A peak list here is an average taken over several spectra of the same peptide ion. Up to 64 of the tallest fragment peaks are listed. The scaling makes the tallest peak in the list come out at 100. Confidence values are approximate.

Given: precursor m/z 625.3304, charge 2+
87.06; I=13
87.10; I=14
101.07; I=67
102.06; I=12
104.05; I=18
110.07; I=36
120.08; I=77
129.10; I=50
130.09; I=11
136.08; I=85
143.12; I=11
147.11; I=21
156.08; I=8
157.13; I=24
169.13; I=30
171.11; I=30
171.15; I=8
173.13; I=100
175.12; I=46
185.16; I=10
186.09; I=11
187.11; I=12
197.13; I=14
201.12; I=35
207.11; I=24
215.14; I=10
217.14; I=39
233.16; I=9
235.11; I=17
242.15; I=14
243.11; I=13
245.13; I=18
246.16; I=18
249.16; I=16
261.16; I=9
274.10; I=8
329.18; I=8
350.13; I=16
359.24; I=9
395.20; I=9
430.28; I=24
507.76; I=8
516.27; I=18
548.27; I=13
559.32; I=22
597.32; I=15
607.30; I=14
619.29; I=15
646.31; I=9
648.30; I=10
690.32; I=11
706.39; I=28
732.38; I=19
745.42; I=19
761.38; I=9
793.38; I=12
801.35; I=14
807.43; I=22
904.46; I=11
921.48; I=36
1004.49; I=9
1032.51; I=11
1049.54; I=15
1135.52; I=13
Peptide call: SLQNTFEAIAR - 99%
Formula: C54H88N16O18
Theoretical neutral mass: 1248.6463 Da
Share of listed intensity explained: 42%
Bond coverage: 9 of 10
Order not fixed by the main ion series: S1-L2
Identified fragments:
m/z 87.06: immonium N
m/z 101.07: immonium Q
m/z 102.06: immonium E
m/z 120.08: immonium F
m/z 173.13: a2
m/z 175.12: y1
m/z 201.12: b2
m/z 246.16: y2
m/z 329.18: b3
m/z 359.24: y3
m/z 430.28: y4
m/z 516.27: y9-H2O(2+)
m/z 559.32: y5
m/z 706.39: y6
m/z 807.43: y7
m/z 904.46: y8-NH3
m/z 921.48: y8
m/z 1032.51: y9-NH3
m/z 1049.54: y9

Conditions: The sample is from Escherichia coli. Fragmentation by HCD.